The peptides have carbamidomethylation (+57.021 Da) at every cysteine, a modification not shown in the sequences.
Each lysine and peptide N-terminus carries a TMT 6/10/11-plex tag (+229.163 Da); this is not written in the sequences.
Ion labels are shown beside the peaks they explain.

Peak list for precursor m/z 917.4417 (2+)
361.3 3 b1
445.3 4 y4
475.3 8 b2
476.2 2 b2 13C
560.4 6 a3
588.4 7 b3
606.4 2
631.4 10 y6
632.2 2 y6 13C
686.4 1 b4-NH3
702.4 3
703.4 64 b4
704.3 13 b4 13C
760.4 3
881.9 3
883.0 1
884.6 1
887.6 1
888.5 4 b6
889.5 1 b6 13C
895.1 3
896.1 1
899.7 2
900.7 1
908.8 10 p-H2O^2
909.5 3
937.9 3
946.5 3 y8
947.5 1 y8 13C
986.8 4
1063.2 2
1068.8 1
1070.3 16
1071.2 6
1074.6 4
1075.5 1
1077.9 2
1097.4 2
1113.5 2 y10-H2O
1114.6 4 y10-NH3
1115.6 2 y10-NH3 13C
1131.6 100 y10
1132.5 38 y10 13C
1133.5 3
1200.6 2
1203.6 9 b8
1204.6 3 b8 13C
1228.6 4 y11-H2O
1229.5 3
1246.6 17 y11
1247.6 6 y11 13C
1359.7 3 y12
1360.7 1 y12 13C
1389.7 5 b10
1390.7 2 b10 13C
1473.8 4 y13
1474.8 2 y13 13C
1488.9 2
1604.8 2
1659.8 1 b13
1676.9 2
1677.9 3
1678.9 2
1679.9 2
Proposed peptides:
#1 MNIN(deam)GQWEGEVNGR	very high
Mods: deamidation on N4 | Chemical formula: C74[13C]4H121N22[15N]O26S | Monoisotopic mass: 1832.8678 Da | Share of listed intensity explained: 80% | Cleavages seen: 8 of 13 | Protein match: Crk-like protein (CRKL, P46109) | Protein positions: 269-282 | Organism: Homo sapiens | Order not shown by the fragments: G5-Q6, W7-E8, G9-E10, V11-G13

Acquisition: The origin of the sample is Homo sapiens. Conditions of this sample: material: GFP-trap pulldown from cultured cells; treatment: GFP-trap pull-down; method: TMT 10plex, high-pH fractionated, SPS-MS3, Proteome Discoverer result file. Protease for the digest: trypsin. Fragmentation by CID. Fragment masses are of low resolution, good to about 0.5 m/z.